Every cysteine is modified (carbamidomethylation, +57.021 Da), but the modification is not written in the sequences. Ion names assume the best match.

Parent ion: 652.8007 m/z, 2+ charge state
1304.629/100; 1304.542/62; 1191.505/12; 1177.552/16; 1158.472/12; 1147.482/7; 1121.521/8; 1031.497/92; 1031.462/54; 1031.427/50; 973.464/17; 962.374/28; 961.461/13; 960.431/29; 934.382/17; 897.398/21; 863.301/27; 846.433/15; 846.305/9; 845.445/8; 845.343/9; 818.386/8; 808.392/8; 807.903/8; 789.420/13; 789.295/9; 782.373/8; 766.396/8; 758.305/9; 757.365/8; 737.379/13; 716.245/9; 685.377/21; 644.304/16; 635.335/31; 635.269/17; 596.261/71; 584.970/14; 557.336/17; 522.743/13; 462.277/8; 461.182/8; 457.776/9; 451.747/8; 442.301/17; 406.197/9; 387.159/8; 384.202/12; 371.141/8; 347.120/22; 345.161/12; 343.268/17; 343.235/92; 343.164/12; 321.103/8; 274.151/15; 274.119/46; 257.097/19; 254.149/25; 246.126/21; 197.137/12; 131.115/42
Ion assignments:
y3 +PVK	343.235
y4 +V	442.301
y5 +D	557.336
y6 +Q	685.377
y8 +DC	960.431
y9 +A	1031.497
y10 +C	1191.505
y10²⁺	596.261
b2 +LC	274.119
b3 +A	345.161
b7	863.301
b8 +V	962.374
b10 +PV	1158.472
a2	246.126
internal QDV	343.164
Best candidate: LCADCQDVPVK, 99%
Modifications: only the fixed ones; Elemental formula: C53H89N15O19S2; Calculated monoisotopic mass: 1303.5901 Da; Mass error: -2.5 ppm; Share of listed intensity explained: 38%; Backbone bonds with an ion: 8 of 10; Protein: PH domain protein (X801_01054, A0A1S8X8M7); Protein positions: 22-32; Measured neutral mass: 1303.587 Da; Residues the ladder does not order: D4-C5, P9-V10

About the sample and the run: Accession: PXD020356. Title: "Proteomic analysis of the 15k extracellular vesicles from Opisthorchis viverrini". Sample species: Opisthorchis viverrini. Sample details: material: extracellular vesicles pelleting at 15,000 g (microvesicles); extract: EV cargo (luminal) proteins. Digested with trypsin. Instrument used: TripleTOF 6600.